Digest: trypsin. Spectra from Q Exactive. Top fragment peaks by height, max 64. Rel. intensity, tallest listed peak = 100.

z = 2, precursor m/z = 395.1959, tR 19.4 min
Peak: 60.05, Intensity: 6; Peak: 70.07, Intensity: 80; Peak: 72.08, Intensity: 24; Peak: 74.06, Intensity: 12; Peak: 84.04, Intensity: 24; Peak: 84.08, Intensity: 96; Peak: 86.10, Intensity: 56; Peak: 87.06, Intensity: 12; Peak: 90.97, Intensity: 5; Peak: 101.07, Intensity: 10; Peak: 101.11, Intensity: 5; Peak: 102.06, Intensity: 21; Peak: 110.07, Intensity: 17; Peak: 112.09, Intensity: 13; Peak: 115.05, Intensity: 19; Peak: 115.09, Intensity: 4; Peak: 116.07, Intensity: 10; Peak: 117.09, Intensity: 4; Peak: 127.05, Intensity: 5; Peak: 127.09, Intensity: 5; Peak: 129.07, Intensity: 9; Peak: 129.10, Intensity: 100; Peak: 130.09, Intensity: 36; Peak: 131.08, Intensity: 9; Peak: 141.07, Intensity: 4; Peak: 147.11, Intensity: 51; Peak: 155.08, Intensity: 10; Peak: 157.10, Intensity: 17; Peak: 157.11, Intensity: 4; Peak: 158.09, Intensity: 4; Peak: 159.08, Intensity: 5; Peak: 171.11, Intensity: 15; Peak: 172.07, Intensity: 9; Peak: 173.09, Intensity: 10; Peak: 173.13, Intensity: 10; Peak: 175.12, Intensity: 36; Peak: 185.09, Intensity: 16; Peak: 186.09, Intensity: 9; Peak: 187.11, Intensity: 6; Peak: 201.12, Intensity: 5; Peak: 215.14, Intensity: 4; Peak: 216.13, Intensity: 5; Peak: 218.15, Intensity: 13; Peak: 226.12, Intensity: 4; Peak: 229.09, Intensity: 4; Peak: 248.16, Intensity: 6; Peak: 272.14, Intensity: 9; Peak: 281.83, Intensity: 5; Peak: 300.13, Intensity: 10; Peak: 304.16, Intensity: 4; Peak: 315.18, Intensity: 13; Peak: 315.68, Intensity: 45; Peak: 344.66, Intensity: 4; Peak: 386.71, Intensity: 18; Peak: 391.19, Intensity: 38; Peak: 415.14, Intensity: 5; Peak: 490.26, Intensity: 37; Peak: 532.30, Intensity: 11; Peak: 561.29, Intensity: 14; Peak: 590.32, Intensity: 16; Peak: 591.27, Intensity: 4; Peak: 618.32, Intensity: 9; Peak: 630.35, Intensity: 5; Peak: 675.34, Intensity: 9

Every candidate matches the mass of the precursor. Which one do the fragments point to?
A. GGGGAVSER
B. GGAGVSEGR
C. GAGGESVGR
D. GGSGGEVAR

A, i.e. GGGGAVSER. Matches among the b and y ions: 11 for A, 4 for B, 3 for C and 3 for D.

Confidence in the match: near certain, 99%
What each peak is:
S immonium	60.05
V immonium	72.08
E-H2O immonium	84.04
a2	87.06
E immonium	102.06
R-NH3 immonium	112.09
b2	115.05
y1-H2O	157.11
y1-NH3	158.09
b3	172.07
y1	175.12
int. GGA	186.09
b4	229.09
a5	272.14
b5	300.13
y2	304.16
y3	391.19
y4	490.26
y5	561.29
y6	618.32
y7	675.34